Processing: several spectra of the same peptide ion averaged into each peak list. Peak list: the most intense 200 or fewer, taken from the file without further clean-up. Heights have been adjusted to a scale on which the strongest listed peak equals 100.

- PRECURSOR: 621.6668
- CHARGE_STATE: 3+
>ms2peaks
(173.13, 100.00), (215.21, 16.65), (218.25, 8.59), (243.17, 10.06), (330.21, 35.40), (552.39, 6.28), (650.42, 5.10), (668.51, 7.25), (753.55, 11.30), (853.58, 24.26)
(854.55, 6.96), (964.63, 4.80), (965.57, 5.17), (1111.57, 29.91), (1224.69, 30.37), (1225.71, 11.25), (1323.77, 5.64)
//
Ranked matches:
1. SIEIPVIEEGQEHALAK	good, 90%
Calculated monoisotopic mass: 1861.9785 Da
Matched intensity: 86%
Peak annotations: 173.13: a2 | 218.25: y2 | 330.21: b3 | 650.42: y6-18 | 668.51: y6 | 853.58: y8 | 854.55: y8+i | 964.63: y9-18 | 965.57: y9-17 | 1111.57: y10 | 1224.69: y11 | 1225.71: y11+i | 1323.77: y12

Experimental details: This one is from Zea mays. Fragmentation | HCD. Fragment masses are of low resolution, good to about 0.5 m/z.